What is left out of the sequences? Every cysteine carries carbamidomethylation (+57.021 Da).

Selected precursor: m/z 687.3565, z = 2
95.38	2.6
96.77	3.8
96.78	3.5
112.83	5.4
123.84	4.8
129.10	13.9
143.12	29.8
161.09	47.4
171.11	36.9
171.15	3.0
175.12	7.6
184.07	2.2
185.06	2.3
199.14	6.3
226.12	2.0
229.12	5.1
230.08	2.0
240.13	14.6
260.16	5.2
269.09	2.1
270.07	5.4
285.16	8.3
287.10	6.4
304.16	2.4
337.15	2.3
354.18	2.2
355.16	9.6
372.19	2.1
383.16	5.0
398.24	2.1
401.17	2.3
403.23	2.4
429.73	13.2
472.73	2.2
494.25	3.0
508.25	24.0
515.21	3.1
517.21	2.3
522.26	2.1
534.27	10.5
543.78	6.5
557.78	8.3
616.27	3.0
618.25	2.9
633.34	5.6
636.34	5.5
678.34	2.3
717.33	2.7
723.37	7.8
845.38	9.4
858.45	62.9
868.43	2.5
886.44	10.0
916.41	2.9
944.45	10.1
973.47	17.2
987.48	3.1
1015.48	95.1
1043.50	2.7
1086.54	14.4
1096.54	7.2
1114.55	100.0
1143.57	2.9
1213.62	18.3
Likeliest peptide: AVNITHSYEVVAA
Probability correct: 99%
Runners-up: -
Calculated mass: 1372.6987 Da
Intensity explained: 69%
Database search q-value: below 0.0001
Protein: Protein YhfA (yhfA, P0ADX3)
Protein positions: 122-134
Stretches of unproven order: A1-V2, T5-H6
Fragment ions: 161.09 = y2, 260.16 = y3, 171.11 = b2, 285.16 = b3, 398.24 = b4, 636.34 = b6, 723.37 = b7, 886.44 = b8, 1015.48 = b9, 508.25 = b9^2+, 1114.55 = b10, 557.78 = b10^2+, 1213.62 = b11, 868.43 = b8-18, 1096.54 = b10-18, 143.12 = a2, 858.45 = a8, 987.48 = a9, 171.15 = VV-28 internal, 199.14 = VV internal, 229.12 = EV internal, 517.21 = HSYE internal

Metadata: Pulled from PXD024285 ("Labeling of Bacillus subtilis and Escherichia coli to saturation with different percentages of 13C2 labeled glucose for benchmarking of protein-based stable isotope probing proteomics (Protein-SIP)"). Organisms in this study: Escherichia coli and Bacillus subtilis subsp. subtilis 6051-HGW. Sample details: strain: K12; material: cells; medium: M9 minimal medium with glucose; treatment: glucose-2-13C labeling; dose: 0% 13C2 glucose (natural abundance). Cleaved with trypsin. Peptides were fragmented with HCD and the spectra were recorded on Q Exactive Plus.